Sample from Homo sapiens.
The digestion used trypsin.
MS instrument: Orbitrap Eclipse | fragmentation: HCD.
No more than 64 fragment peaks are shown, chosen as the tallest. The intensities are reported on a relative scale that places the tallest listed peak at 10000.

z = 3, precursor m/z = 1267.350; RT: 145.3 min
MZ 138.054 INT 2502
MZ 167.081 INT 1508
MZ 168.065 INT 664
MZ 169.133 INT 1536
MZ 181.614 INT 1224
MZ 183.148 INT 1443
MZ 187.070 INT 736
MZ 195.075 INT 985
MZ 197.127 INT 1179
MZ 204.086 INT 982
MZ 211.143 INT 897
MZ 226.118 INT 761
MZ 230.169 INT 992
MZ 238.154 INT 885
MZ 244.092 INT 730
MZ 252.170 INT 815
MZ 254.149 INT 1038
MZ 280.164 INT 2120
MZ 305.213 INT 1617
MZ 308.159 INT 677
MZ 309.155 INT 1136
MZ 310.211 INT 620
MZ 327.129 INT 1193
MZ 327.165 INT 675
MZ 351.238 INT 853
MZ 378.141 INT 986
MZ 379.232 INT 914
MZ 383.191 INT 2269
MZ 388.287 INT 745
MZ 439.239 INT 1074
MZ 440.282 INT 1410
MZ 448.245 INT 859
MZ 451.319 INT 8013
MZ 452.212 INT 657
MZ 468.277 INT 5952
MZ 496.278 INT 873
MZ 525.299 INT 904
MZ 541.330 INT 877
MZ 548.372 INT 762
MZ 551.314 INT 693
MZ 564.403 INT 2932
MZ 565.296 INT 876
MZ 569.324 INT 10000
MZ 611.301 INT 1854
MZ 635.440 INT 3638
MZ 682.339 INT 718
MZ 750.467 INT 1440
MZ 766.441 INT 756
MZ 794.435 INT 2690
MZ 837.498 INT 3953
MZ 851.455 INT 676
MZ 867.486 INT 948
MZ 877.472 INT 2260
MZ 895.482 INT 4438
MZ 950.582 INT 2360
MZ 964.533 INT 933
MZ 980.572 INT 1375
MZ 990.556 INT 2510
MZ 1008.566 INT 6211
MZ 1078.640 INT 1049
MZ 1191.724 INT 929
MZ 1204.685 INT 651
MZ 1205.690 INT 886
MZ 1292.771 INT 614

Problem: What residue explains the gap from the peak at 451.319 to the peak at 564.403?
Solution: The gap equals 113.084 and corresponds to leucine or isoleucine (L/I), which has a residue mass of 113.084.

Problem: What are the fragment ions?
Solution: [(451.319, "y1 +K[TMTpro]"), (564.403, "y2 +L"), (635.440, "y3 +A"), (750.467, "y4 +D"), (837.498, "y5 +S"), (950.582, "y6 +L"), (1078.640, "y7 +Q"), (1191.724, "y8 +L"), (1292.771, "y9 +T"), (468.277, "b1 +[TMTpro]-Y"), (569.324, "b2 +T"), (794.435, "b4 +PQ"), (895.482, "b5 +T"), (1008.566, "b6 +L"), (1204.685, "b8 +PV"), (551.314, "b2-H2O"), (877.472, "b5-H2O"), (990.556, "b6-H2O"), (440.282, "a1"), (541.330, "a2"), (766.441, "a4"), (867.486, "a5"), (980.572, "a6"), (169.133, "internal-PV-CO"), (183.148, "internal-LP-CO"), (187.070, "internal-GE"), (197.127, "internal-PV"), (211.143, "internal-LP"), (226.118, "internal-PQ"), (244.092, "internal-NE"), (254.149, "internal-PVG"), (309.155, "internal-TPQ-H2O"), (310.211, "internal-LPV"), (327.165, "internal-TPQ"), (378.141, "internal-S[Phospho]PI"), (383.191, "internal-PVGE"), (496.278, "internal-PVGEL"), (611.301, "internal-PVGELD"), (305.213, "intact tag"), (1205.690, "b8 M+1")]

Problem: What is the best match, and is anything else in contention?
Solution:
- [TMTpro]-YTPQTLPVGELDAVS[Phospho]PIVNETLQLSDALK[TMTpro] [98%]

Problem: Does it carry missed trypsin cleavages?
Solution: No site was missed.

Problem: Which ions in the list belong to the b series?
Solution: b1, b2, b4, b5, b6 and b8.

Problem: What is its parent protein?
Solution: Histone-lysine N-methyltransferase SETD1B (SETD1B, Q9UPS6), residues 197 to 225.

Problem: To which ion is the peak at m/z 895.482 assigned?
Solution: The identity of the m/z 895.482 peak is b5: the first 5 residues (YTPQT), charge 1+.